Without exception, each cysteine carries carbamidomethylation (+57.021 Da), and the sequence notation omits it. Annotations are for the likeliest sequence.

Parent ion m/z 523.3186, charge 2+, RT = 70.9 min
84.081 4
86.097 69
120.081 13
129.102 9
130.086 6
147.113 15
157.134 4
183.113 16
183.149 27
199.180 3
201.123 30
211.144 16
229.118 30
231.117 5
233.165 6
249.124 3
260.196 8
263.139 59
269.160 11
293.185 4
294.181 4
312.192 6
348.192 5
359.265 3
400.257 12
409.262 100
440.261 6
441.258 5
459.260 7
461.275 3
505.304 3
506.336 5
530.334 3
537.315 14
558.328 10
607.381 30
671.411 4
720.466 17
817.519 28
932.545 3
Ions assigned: {"y1": 147.11, "y2": 260.20, "y3": 359.27, "y4": 506.34, "y5": 607.38, "y6": 720.47, "y7": 817.52, "y7^2": 409.26, "y8": 932.55, "b2": 229.12, "y1-18": 129.10, "y1-17": 130.09, "y7-18^2": 400.26, "a2": 201.12, "int. PL-28": 183.15, "int. PL": 211.14, "int. TF": 249.12, "int. PLT-18": 294.18, "int. PLT": 312.19, "int. TFV": 348.19, "int. PLTF": 459.26, "int. LTFV": 461.28, "int. PLTFV": 558.33, "int. PLTFVL": 671.41, "immonium K-17": 84.08, "immonium L/I": 86.10, "immonium F": 120.08}
First choice: LDPLTFVLK [99%]
Modifications: none
Chemical formula: C51H84N10O13
Monoisotopic mass: 1044.6219 Da
Intensity explained: 77%
Cleavages seen: 8 of 8
Precursor neutral mass: 1044.623 Da
Order taken from the database: none

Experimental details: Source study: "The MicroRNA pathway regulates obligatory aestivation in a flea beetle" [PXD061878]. This one is from Psylliodes chrysocephalus. Experimental condition: material: whole body, adult females (pool of 4). Enzyme used for proteolysis: trypsin. Spectra were recorded on Q Exactive using HCD fragmentation.